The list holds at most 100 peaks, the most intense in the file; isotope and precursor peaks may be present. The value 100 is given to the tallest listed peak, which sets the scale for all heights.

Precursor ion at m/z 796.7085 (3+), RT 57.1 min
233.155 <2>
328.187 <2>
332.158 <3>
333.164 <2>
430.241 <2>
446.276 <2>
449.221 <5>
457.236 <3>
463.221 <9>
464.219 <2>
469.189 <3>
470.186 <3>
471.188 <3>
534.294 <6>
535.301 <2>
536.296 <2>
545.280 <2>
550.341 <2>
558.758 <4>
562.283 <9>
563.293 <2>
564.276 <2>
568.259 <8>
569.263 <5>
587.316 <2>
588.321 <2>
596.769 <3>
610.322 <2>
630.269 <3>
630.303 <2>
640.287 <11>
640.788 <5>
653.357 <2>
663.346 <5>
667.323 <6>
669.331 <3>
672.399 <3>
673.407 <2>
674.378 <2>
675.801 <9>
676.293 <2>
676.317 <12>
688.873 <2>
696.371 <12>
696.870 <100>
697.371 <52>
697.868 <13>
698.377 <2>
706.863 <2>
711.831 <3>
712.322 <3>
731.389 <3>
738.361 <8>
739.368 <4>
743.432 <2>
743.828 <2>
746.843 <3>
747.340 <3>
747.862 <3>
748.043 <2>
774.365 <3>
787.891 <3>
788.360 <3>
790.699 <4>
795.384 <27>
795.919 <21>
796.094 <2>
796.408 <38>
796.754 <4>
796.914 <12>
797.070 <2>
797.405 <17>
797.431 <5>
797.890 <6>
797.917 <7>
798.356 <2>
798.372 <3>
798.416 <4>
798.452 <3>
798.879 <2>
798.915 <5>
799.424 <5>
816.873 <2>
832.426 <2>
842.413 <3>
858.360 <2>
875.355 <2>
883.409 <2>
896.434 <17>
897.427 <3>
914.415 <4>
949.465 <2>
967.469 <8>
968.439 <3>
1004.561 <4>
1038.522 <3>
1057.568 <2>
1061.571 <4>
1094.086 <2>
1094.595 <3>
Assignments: [(328.187, "int(VEV)"), (463.221, "b4"), (469.189, "y3"), (534.294, "a5"), (535.301, "a5 M+1"), (562.283, "b5"), (568.259, "y4"), (569.263, "y4 M+1"), (663.346, "b6"), (667.323, "y5"), (731.389, "y7-CH4SO"), (738.361, "y6"), (739.368, "y6 M+1"), (774.365, "b7-H2O"), (790.699, "precursor-H2O+++"), (896.434, "y8"), (949.465, "y9-H2O"), (967.469, "y9"), (1038.522, "y10")]
Putative IDs:
1) SFVEVTEEGTEAAAATGAVVM(ox)M(ox)R [0.99]
Theoretical neutral mass: 2387.0985 Da | Precursor error: +2.2 ppm | Bonds covered: 10 of 22 | Source protein: Serpin B6 (SERPINB6, O02739) | Position in protein: 321-343 | Species: Bos taurus | Precursor neutral mass: 2387.104 Da | Order not shown by the fragments: S1-E4, E7-A13, T16-G17, M21-R23

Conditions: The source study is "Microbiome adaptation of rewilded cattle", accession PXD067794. The origin of the sample is Bos taurus. Experimental condition: material: feces; setting: rewilded free-ranging herd, forest and coastal foraging; extract: microbial cell protein, in-gel tryptic digest. Digest: trypsin. Mass spectrometer used: timsTOF Pro.